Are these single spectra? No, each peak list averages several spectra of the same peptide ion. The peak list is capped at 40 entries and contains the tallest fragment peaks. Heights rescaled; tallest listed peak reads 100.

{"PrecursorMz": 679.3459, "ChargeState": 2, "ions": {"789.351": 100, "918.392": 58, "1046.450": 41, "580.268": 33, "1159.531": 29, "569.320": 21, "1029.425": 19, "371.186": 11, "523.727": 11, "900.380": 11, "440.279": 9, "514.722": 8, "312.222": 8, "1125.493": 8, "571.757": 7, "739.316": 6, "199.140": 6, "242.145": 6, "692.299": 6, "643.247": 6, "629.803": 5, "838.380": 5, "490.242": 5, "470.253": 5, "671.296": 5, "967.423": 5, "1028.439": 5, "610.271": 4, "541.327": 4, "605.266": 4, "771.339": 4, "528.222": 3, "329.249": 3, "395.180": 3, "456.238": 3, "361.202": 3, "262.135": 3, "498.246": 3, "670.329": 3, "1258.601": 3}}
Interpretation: VVIQEPSDEVDK
Confidence: near certain, 99%
PTMs: none | Elemental formula: C58H96N14O23
Interpreted peaks: b(2) = 199.140, internal IQ = 242.145, y(2) = 262.135, b(3) = 312.222, y(3) = 361.202, internal IQE = 371.186, y(7)²⁺ = 395.180, b(4) = 440.279, internal VIQE = 470.253, y(4) = 490.242, y(9)-H2O²⁺ = 514.722, y(9)²⁺ = 523.727, internal PSDEV = 528.222, a(5) = 541.327, b(5) = 569.320, y(10)-NH3²⁺ = 571.757, y(10)²⁺ = 580.268, y(5) = 605.266, y(11)²⁺ = 629.803, internal PSDEVD = 643.247, parent-H2O²⁺ = 670.329, y(6) = 692.299, y(7)-H2O = 771.339, y(7) = 789.351, y(8)-H2O = 900.380, y(8) = 918.392, y(9)-H2O = 1028.439, y(9)-NH3 = 1029.425, y(9) = 1046.450, y(10) = 1159.531, y(11) = 1258.601

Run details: The analysed material came from Zea mays. Fragmentation | CID.